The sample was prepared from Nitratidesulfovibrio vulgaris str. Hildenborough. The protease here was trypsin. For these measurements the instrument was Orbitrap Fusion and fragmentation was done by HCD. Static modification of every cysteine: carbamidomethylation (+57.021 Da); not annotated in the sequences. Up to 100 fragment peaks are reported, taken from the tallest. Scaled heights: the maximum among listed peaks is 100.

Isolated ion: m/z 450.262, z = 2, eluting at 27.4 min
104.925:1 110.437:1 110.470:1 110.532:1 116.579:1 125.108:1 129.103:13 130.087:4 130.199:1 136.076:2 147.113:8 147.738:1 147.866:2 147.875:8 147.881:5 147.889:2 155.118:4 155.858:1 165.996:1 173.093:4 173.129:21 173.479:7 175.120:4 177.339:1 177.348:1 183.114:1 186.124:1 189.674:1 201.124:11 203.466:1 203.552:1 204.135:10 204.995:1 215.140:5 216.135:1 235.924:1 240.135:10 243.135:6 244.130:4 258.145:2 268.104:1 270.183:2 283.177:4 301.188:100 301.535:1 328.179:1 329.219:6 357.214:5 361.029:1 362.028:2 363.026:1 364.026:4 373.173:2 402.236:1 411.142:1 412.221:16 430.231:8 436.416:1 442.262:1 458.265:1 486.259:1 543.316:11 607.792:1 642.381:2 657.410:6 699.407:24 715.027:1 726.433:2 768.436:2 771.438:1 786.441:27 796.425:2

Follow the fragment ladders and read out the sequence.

The precursor, m/z 450.262 with charge state 2+, has neutral mass 898.509 Da.

The y ions, taken from the C-terminus, build up from water plus a proton (19.018):
y1 147.113: +128.095 = K
y2 204.135: +57.022 = G
y3 301.188: +97.053 = P
y4 430.231: +129.043 = E
y5 543.316: +113.085 = L/I
y6 642.381: +99.065 = V
y7 699.407: +57.026 = G
y8 786.441: +87.034 = S
MH+ exceeds the last y ion by 113.08, corresponding to L/I

b ladder, starting at 1.007 for a proton, read from the N-terminus:
b2 201.124: +200.117 = a gap (could be L/I + S, or T + V, in either order)
b3 258.145: +57.021 = G
b4 357.214: +99.069 = V

Result: LSGVIEPGK, 898.512 Da (calculated). The masses do not tell L from I, so that choice is not read from the ladders.

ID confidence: high, 99%
Peak identities: 147.113: y1, 204.135: y2, 301.188: y3, 430.231: y4, 543.316: y5, 642.381: y6, 699.407: y7, 786.441: y8, 201.124: b2, 258.145: b3, 357.214: b4, 129.103: y1-H2O, 130.087: y1-NH3, 186.124: y2-H2O, 283.177: y3-H2O, 412.221: y4-H2O, 183.114: b2-H2O, 240.135: b3-H2O, 173.129: a2, 329.219: a4, 215.140: int IE-CO, 243.135: int IE, 244.130: int SGV, 270.183: int GVI